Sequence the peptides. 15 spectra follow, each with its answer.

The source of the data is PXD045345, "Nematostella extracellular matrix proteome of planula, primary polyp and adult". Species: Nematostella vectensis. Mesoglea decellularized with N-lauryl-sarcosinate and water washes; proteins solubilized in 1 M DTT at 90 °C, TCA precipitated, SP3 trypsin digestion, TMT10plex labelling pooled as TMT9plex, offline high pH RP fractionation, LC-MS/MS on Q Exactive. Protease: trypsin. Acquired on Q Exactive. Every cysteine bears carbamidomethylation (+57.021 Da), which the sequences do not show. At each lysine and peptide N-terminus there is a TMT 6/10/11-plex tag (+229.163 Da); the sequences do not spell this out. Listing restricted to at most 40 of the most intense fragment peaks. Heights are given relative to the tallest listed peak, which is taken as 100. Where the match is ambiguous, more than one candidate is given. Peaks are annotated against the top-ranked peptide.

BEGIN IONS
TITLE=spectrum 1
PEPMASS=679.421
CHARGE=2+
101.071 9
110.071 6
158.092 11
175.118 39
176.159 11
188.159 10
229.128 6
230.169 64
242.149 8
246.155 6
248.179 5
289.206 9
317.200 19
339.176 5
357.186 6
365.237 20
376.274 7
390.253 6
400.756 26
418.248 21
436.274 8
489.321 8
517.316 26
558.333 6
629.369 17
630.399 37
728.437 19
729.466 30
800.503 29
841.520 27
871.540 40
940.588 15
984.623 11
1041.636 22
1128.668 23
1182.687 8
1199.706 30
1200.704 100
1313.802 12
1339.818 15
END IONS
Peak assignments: y1 (175.118), y2 (246.155), y5 (558.333), y6 (629.369), y7 (728.437), y8 (841.520), y9 (940.588), y10 (1041.636), b1 (317.200), b2 (418.248), b3 (517.316), b4 (630.399), b5 (729.466), b6 (800.503), b7 (871.540), b8 (984.623), y1-NH3 (158.092), y2-NH3 (229.128), y3-NH3 (357.186), a1 (289.206), a2 (390.253), a3 (489.321), internal LQ (242.149), Imm-Q (101.071), whole tag (230.169)
First choice: STVLVAALQAR
ID confidence: almost certain, 99%
Chemical formula: C57[13C]4H109N16[15N]O17; Calculated monoisotopic mass: 1356.8292 Da; Matched intensity: 63%; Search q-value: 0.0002

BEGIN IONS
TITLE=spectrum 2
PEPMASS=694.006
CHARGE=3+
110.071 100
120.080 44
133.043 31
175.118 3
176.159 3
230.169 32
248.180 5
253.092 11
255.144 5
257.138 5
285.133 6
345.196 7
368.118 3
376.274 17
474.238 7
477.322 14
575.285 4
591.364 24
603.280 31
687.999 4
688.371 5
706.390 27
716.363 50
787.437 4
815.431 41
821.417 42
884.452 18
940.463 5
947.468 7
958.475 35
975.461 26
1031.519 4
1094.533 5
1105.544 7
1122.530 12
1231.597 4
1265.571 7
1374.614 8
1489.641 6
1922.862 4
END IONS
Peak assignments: y1 (376.274), y2 (477.322), y3 (591.364), y4 (706.390), y5 (821.417), y6 (958.475), y7 (1105.544), y8 (1265.571), b1 (345.196), b2 (474.238), b3 (603.280), b4 (716.363), b5 (815.431), b6 (975.461), b7 (1122.530), b9 (1374.614), b10 (1489.641), y6-H2O (940.463), a3 (575.285), a4 (688.371), a5 (787.437), a6 (947.468), a7 (1094.533), p-H2O 3+ (687.999), internal HD (253.092), internal FH-CO (257.138), internal FH (285.133), internal HDD (368.118), Imm-H (110.071), Imm-F (120.080), Imm-C(cam) (133.043), whole tag (230.169)
First choice: DEELVCFHDDNTK
ID confidence: almost certain, 99%
Chemical formula: C83[13C]8H140N20[15N]2O31S; Calculated monoisotopic mass: 2078.9985 Da; Matched intensity: 93%; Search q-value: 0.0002

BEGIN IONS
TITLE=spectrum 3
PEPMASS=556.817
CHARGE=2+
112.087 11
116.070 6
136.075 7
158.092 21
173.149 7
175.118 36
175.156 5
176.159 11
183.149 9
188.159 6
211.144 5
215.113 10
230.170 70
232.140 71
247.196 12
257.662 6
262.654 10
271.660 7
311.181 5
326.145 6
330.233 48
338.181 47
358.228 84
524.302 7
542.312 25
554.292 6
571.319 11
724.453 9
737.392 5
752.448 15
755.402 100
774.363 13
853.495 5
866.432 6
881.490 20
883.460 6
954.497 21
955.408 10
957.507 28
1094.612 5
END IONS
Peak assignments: y1 (175.118), y2 (232.140), y5 (571.319), y7 (755.402), b1 (358.228), b3 (542.312), b5 (752.448), b6 (881.490), y1-NH3 (158.092), y2-NH3 (215.113), y5-NH3 (554.292), y7-H2O (737.392), b3-H2O (524.302), a1 (330.233), a5 (724.453), a6 (853.495), internal PI-CO (183.149), internal PI (211.144), Imm-R-NH3 (112.087), whole tag (230.170)
First choice: QPSPIEGR
ID confidence: almost certain, 99%
Chemical formula: C45[13C]4H82N13[15N]O15; Calculated monoisotopic mass: 1111.6189 Da; Matched intensity: 72%; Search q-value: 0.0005

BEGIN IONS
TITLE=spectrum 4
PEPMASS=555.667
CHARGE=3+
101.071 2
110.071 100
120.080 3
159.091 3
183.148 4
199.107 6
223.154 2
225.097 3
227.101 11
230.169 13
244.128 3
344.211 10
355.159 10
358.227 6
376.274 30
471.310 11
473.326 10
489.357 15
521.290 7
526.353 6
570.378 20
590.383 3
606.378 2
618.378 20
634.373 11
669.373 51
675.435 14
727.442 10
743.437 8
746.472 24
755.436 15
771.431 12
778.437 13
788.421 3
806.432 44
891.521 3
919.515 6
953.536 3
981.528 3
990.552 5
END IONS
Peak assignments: y1 (376.274), y2 (489.357), y3 (675.435), y4 (746.472), b1 (344.211), b4 (669.373), b5 (806.432), b6 (919.515), b7 (990.552), b5-H2O (788.421), a3 (526.353), a5 (778.437), a6 (891.521), Imm-H (110.071), Imm-W (159.091), whole tag (230.169)
First choice: NPIDHIAWIK
ID confidence: almost certain, 99%
Chemical formula: C73[13C]8H127N17[15N]2O18; Calculated monoisotopic mass: 1663.9816 Da; Matched intensity: 65%; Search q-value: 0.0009

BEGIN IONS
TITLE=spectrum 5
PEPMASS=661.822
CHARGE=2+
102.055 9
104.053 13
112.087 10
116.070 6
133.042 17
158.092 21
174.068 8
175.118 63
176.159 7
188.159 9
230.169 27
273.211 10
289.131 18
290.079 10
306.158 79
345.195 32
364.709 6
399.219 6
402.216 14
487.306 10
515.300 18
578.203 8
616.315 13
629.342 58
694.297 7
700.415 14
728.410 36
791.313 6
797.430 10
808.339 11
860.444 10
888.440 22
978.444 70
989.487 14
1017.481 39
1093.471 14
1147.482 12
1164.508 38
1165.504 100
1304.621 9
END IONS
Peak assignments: y1 (175.118), y2 (306.158), y5 (694.297), y6 (808.339), y8 (978.444), b1 (345.195), b2 (402.216), b3 (515.300), b4 (629.342), b5 (728.410), b6 (888.440), b7 (1017.481), y1-NH3 (158.092), y2-NH3 (289.131), y4-NH3 (578.203), y6-NH3 (791.313), a3 (487.306), a5 (700.415), a6 (860.444), a7 (989.487), internal CE (290.079), Imm-E (102.055), Imm-M (104.053), Imm-R-NH3 (112.087), Imm-C(cam) (133.042), whole tag (230.169)
First choice: DGLNVCEMR
ID confidence: almost certain, 99%
Chemical formula: C50[13C]4H92N15[15N]O18S2; Calculated monoisotopic mass: 1321.6321 Da; Matched intensity: 72%; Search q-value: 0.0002

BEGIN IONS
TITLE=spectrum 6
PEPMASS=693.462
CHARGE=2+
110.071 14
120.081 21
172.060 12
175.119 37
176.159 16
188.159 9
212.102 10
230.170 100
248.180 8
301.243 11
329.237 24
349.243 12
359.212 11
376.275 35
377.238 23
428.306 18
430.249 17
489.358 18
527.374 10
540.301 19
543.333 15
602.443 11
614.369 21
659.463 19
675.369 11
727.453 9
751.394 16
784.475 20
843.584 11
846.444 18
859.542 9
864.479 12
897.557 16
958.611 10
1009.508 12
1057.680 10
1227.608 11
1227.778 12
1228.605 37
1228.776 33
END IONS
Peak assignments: y1 (376.275), y2 (489.358), y3 (602.443), y5 (859.542), y6 (958.611), y7 (1057.680), b1 (329.237), b2 (428.306), b3 (527.374), b5 (784.475), b6 (897.557), a1 (301.243), whole tag (230.170)
First choice: VVVQELLK
ID confidence: highly likely, 90%
Also possible: VVDLQILK - less likely, 5%
Different peptides fit this precursor.
Chemical formula: C59[13C]8H118N12[15N]2O16; Calculated monoisotopic mass: 1384.9059 Da; Matched intensity: 40%; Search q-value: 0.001

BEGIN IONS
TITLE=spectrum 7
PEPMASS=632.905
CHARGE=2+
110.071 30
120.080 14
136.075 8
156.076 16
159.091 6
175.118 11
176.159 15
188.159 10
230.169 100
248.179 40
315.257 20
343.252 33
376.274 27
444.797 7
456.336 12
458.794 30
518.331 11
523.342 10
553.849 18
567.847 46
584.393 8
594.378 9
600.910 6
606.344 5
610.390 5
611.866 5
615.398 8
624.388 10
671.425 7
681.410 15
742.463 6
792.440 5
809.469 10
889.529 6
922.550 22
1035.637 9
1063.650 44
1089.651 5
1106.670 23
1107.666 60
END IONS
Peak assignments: y1 (376.274), y2 (523.342), y3 (594.378), y4 (681.410), y5 (809.469), y6 (922.550), b1 (343.252), b2 (456.336), b3 (584.393), b4 (671.425), b5 (742.463), b6 (889.529), y5-NH3 (792.440), a1 (315.257), p-NH3 2+ (624.388), Imm-F (120.080), whole tag (230.169)
First choice: ILQSAFK
ID confidence: almost certain, 99%
Chemical formula: C54[13C]8H103N11[15N]2O14; Calculated monoisotopic mass: 1263.7957 Da; Matched intensity: 43%; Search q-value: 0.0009

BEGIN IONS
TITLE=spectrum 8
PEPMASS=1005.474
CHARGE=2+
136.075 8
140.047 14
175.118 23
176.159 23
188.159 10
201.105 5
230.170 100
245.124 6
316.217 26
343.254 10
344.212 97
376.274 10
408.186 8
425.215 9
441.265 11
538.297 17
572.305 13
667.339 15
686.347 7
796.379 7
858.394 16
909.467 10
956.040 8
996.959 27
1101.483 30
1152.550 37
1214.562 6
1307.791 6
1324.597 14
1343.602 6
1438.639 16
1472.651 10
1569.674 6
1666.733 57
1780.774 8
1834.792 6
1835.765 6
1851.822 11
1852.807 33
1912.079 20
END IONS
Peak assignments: y1 (175.118), y3 (425.215), y4 (538.297), y5 (667.339), y6 (796.379), y7 (909.467), y9 (1152.550), y11 (1324.597), y12 (1438.639), y13 (1569.674), y14 (1666.733), b1 (344.212), b2 (441.265), b3 (572.305), b4 (686.347), b6 (858.394), b8 (1101.483), b9 (1214.562), b10 (1343.602), b11 (1472.651), y2-NH3 (245.124), y3-NH3 (408.186), a1 (316.217), p-NH3 2+ (996.959), Imm-Y (136.075), whole tag (230.170)
First choice: NPMNGDNEIEEIYSR
ID confidence: almost certain, 99%
Chemical formula: C81[13C]4H133N22[15N]O31S; Calculated monoisotopic mass: 2008.9363 Da; Matched intensity: 77%; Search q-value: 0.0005

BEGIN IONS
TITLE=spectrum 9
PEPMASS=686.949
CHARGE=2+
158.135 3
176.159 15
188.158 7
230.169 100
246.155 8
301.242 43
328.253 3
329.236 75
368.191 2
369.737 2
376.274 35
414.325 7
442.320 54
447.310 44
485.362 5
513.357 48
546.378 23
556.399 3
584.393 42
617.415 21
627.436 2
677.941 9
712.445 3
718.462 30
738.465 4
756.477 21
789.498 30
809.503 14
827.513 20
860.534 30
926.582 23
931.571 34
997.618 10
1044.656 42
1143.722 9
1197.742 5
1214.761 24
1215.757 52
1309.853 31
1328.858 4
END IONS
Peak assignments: y1 (376.274), y2 (447.310), y3 (546.378), y4 (617.415), y5 (718.462), y6 (789.498), y7 (860.534), y8 (931.571), y9 (1044.656), b1 (329.236), b2 (442.320), b3 (513.357), b4 (584.393), b6 (756.477), b7 (827.513), b8 (926.582), b9 (997.618), b6-H2O (738.465), b7-H2O (809.503), a1 (301.242), a2 (414.325), a3 (485.362), a4 (556.399), p-H2O 2+ (677.941), whole tag (230.169)
First choice: VLAAATAVAK
ID confidence: almost certain, 99%
Chemical formula: C57[13C]8H115N13[15N]2O16; Calculated monoisotopic mass: 1371.8855 Da; Matched intensity: 82%; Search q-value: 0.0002

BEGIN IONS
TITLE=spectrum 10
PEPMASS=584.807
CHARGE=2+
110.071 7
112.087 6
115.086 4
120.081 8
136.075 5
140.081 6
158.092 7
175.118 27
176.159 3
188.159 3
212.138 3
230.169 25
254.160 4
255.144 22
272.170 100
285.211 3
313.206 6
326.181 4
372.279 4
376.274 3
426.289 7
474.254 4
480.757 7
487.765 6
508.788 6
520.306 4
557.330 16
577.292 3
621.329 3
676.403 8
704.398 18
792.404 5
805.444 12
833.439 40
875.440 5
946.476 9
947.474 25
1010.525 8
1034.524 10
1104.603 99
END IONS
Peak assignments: y1 (175.118), y2 (272.170), y6 (792.404), b3 (621.329), y1-NH3 (158.092), y2-H2O (254.160), y2-NH3 (255.144), b2-CH4SO (426.289), b3-CH4SO (557.330), b4-CH4SO (704.398), b5-CH4SO (833.439), Imm-R-NH3 (112.087), Imm-F (120.081), whole tag (230.169)
First choice: M(+15.99)LMFEPR
ID confidence: highly likely, 95%
Chemical formula: C49[13C]4H86N11[15N]O13S2; Calculated monoisotopic mass: 1167.5983 Da; Matched intensity: 53%; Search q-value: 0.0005

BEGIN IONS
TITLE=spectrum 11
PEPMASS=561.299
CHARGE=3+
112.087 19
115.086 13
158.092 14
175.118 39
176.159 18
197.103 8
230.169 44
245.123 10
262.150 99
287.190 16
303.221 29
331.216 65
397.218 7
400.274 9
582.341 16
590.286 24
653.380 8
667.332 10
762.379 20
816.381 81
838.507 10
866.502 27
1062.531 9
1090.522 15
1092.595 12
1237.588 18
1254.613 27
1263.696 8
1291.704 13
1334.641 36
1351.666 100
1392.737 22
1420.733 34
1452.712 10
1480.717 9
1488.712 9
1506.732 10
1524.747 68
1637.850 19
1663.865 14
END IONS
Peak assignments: y1 (175.118), y2 (262.150), y5 (590.286), y7 (816.381), y12 (1254.613), y13 (1351.666), b1 (331.216), b4 (582.341), b5 (653.380), b7 (866.502), b9 (1092.595), b12 (1420.733), y1-NH3 (158.092), y2-NH3 (245.123), y12-NH3 (1237.588), y13-NH3 (1334.641), y13-H2O 2+ (667.332), a1 (303.221), a2 (400.274), a7 (838.507), a12 (1392.737), Imm-R-NH3 (112.087), whole tag (230.169)
First choice: TPPGAGRPEAQESR
ID confidence: almost certain, 99%
Chemical formula: C67[13C]4H117N22[15N]O24; Calculated monoisotopic mass: 1680.8746 Da; Matched intensity: 74%; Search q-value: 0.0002

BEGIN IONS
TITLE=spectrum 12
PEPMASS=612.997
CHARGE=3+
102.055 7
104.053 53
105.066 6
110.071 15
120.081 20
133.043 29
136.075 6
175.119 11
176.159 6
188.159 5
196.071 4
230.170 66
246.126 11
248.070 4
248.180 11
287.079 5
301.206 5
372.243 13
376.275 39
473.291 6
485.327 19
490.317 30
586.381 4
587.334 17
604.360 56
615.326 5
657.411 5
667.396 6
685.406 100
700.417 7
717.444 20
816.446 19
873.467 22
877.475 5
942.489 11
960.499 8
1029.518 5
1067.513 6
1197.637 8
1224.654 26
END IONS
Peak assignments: y1 (376.275), y2 (490.317), y3 (604.360), y4 (717.444), y5 (877.475), b1 (301.206), b2 (372.243), b3 (485.327), b5 (685.406), b6 (816.446), b7 (873.467), b8 (960.499), y2-NH3 (473.291), y3-NH3 (587.334), y4-NH3 (700.417), b5-H2O (667.396), b8-H2O (942.489), a5 (657.411), internal SC (248.070), Imm-E (102.055), Imm-M (104.053), Imm-C(cam) (133.043), whole tag (230.170)
First choice: AALEAMGSCLNNK
ID confidence: almost certain, 99%
Chemical formula: C71[13C]8H135N19[15N]2O24S2; Calculated monoisotopic mass: 1835.9639 Da; Matched intensity: 78%; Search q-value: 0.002

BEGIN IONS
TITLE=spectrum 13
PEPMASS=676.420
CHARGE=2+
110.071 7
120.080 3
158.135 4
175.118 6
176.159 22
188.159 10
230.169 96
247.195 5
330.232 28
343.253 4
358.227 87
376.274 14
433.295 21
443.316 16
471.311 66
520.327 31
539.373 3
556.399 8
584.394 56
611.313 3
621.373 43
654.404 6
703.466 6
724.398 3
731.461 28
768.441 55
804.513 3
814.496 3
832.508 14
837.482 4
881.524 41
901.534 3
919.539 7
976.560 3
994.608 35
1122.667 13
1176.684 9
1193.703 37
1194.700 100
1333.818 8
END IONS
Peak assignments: y1 (376.274), y2 (433.295), y3 (520.327), y4 (621.373), y5 (768.441), y6 (881.524), y7 (994.608), b1 (358.227), b2 (471.311), b3 (584.394), b4 (731.461), b5 (832.508), b6 (919.539), b7 (976.560), b5-H2O (814.496), b6-H2O (901.534), a1 (330.232), a2 (443.316), a3 (556.399), a4 (703.466), a5 (804.513), Imm-F (120.080), whole tag (230.169)
First choice: QLLFTSGK
ID confidence: almost certain, 99%
Chemical formula: C57[13C]8H108N12[15N]2O16; Calculated monoisotopic mass: 1350.8277 Da; Matched intensity: 73%; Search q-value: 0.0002

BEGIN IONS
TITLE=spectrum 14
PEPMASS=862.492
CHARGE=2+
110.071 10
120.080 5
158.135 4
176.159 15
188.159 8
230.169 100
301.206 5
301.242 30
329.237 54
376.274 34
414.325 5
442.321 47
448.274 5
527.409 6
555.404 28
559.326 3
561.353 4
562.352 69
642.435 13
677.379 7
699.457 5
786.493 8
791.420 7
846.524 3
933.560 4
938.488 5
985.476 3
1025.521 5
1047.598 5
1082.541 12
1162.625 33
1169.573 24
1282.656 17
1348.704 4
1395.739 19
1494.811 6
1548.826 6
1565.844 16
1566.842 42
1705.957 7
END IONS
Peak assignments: y1 (376.274), y2 (562.352), y3 (677.379), y4 (791.420), y5 (938.488), y6 (1025.521), y7 (1082.541), y8 (1169.573), y9 (1282.656), y10 (1395.739), b1 (329.237), b2 (442.321), b3 (555.404), b4 (642.435), b5 (699.457), b6 (786.493), b7 (933.560), b8 (1047.598), b9 (1162.625), b10 (1348.704), a1 (301.242), a2 (414.325), a3 (527.409), Imm-F (120.080), whole tag (230.169)
First choice: VLLSGSFNDWK
ID confidence: almost certain, 99%
Chemical formula: C75[13C]8H128N16[15N]2O21; Calculated monoisotopic mass: 1722.9711 Da; Matched intensity: 80%; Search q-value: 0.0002

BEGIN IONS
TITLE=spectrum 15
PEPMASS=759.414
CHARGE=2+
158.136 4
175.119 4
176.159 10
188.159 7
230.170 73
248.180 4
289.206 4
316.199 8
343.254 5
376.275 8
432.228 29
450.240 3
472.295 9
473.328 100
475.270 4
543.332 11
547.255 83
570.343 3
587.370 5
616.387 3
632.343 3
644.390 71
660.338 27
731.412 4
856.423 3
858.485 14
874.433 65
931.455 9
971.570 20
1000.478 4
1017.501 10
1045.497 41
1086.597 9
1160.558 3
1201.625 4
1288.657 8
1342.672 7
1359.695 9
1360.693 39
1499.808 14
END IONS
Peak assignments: y1 (376.275), y2 (473.328), y3 (587.370), y4 (644.390), y6 (858.485), y7 (971.570), y8 (1086.597), y9 (1201.625), b2 (432.228), b3 (547.255), b4 (660.338), b6 (874.433), b7 (931.455), b8 (1045.497), y3-NH3 (570.343), b6-H2O (856.423), a1 (289.206), a4 (632.343), a8 (1017.501), whole tag (230.170)
First choice: SDDIVDGNPK
ID confidence: almost certain, 99%
Chemical formula: C59[13C]8H110N14[15N]2O23; Calculated monoisotopic mass: 1516.8139 Da; Matched intensity: 78%; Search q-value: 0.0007